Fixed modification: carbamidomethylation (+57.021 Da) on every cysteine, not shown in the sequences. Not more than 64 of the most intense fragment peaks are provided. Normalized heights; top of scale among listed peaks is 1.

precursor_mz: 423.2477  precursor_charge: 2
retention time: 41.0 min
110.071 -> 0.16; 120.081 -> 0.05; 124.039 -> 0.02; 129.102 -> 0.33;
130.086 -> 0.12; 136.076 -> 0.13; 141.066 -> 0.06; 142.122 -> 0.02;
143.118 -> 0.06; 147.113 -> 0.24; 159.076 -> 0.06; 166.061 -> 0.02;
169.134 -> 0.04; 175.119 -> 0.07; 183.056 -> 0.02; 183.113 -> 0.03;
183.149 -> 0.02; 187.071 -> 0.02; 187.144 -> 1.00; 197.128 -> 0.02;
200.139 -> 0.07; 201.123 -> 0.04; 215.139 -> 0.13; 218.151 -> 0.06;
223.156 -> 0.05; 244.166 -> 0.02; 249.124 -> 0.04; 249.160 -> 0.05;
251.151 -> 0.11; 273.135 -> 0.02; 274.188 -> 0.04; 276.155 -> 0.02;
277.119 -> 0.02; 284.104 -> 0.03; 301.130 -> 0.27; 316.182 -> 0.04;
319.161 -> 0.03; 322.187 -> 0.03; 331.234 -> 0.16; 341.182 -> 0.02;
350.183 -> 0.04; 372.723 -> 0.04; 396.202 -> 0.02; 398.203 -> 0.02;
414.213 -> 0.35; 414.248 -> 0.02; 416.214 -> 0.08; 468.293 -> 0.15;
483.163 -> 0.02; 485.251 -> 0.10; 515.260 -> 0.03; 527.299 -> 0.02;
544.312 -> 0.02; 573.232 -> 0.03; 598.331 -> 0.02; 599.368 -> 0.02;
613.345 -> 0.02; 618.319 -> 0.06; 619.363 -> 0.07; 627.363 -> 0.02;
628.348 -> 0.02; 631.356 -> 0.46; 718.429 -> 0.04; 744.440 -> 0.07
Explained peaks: 110.07 [imm H] | 129.10 [y1-18] | 130.09 [y1-17] | 136.08 [imm Y] | 147.11 [y1] | 187.14 [a2] | 197.13 [b2-18] | 200.14 [y2-18] | 201.12 [y2-17] | 215.14 [b2] | 218.15 [y2] | 223.16 [internal HL-28] | 251.15 [internal HL] | 273.14 [internal YH-28] | 301.13 [internal YH] | 316.18 [y5^2+] | 322.19 [internal HLA] | 331.23 [y3] | 372.72 [y6^2+] | 414.21 [internal LYH] | 468.29 [y4] | 485.25 [internal YHLA] | 515.26 [b4] | 527.30 [internal LYHL] | 628.35 [b5] | 631.36 [y5] | 744.44 [y6]
Possible sequences: {"TLYHLAK": "firm"}
Modified residues: none
Calculated mass: 844.4807 Da
Matched intensity: 77%
Bonds covered: 6 of 6
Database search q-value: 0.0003

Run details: The peptides result from digestion with trypsin. Acquisition: HCD on Orbitrap Exploris 480.